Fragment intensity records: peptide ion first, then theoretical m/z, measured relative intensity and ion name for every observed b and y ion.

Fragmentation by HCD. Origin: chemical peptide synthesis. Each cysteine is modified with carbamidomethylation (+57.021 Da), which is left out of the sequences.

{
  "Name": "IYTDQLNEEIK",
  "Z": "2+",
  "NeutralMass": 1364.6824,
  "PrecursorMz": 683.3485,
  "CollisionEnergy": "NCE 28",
  "peakList": [[147.113,110,"y1"],[260.197,110,"y2"],[277.155,490,"b2"],[378.202,90,"b3"],[389.239,50,"y3"],[437.237,20,"y7++"],[493.229,30,"b4"],[518.282,60,"y4"],[545.275,80,"y9++"],[621.288,40,"b5"],[626.806,120,"y10++"],[632.325,210,"y5"],[734.372,20,"b6"],[745.409,190,"y6"],[873.468,160,"y7"],[988.495,280,"y8"],[1089.542,999,"y9"],[1106.500,20,"b9"],[1252.606,160,"y10"]]
}

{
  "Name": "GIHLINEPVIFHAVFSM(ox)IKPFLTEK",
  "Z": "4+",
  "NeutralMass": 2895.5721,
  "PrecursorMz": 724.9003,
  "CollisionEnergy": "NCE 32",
  "peakList": [[147.113,210,"y1"],[171.113,80,"b2"],[276.155,70,"y2"],[308.172,999,"b3"],[377.203,150,"y3"],[421.256,500,"b4"],[437.743,230,"b8++"],[487.277,50,"b9++"],[490.287,80,"y4"],[534.340,240,"b5"],[555.301,250,"y14+++"],[604.324,70,"y15+++"],[605.331,60,"y10++"],[642.018,80,"y16+++"],[648.383,100,"b6"],[678.865,90,"y11++"],[685.883,170,"b12++"],[707.392,320,"y18+++"],[721.401,100,"b13++"],[728.399,130,"y12++"],[734.408,879,"y6"],[763.918,370,"y13++"],[770.935,100,"b14++"],[777.425,490,"b7"],[788.420,100,"y20+++"],[826.115,110,"y21+++"],[832.447,370,"y14++"],[844.470,120,"b15++"],[862.503,170,"y7"],[874.478,180,"b8"],[887.986,100,"b16++"],[905.982,320,"y15++"],[917.496,60,"b24+++"],[961.503,120,"b17++"],[962.524,270,"y16++"],[973.547,290,"b9"],[975.587,140,"y8"],[1012.058,60,"y17++"],[1060.584,300,"y18++"],[1086.631,110,"b10"],[1182.127,60,"y20++"],[1209.655,60,"y10"],[1233.699,130,"b11"],[1356.723,100,"y11"]]
}

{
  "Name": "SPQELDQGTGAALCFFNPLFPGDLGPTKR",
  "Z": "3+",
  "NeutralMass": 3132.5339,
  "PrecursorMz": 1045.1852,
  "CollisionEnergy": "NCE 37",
  "peakList": [[175.119,170,"y1"],[185.092,90,"b2"],[303.214,30,"y2"],[313.151,70,"b3"],[422.238,20,"y8++"],[442.193,200,"b4"],[470.764,130,"y9++"],[501.314,60,"y4"],[555.277,110,"b5"],[558.336,130,"y5"],[670.304,130,"b6"],[671.420,669,"y6"],[798.363,50,"b7"],[843.468,70,"y8"],[855.384,30,"b8"],[940.521,999,"y9"],[956.432,20,"b9"],[1013.453,70,"b10"],[1084.491,70,"b11"],[1087.589,290,"y10"],[1155.528,100,"b12"],[1168.596,20,"y22++"],[1200.674,80,"y11"],[1268.612,30,"b13"],[1297.726,470,"y12"],[1411.769,110,"y13"],[1558.838,50,"y14"],[1705.906,20,"y15"]]
}

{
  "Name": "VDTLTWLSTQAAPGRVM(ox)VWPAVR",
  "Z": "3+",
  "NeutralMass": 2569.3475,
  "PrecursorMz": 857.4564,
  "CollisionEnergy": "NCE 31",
  "peakList": [[175.119,240,"y1"],[215.103,230,"b2"],[274.187,20,"y2"],[316.150,470,"b3"],[429.234,60,"b4"],[442.277,100,"y4"],[530.282,90,"b5"],[565.319,20,"y9++"],[593.829,30,"y10++"],[628.357,60,"y5"],[642.356,519,"y11++"],[677.874,220,"y12++"],[713.393,260,"y13++"],[716.361,60,"b6"],[777.422,170,"y14++"],[827.946,250,"y15++"],[829.445,70,"b7"],[871.462,999,"y16++"],[928.004,679,"y17++"],[973.529,30,"y8"],[1017.525,50,"b9"],[1021.044,529,"y18++"],[1071.568,410,"y19++"],[1128.109,30,"y20++"]]
}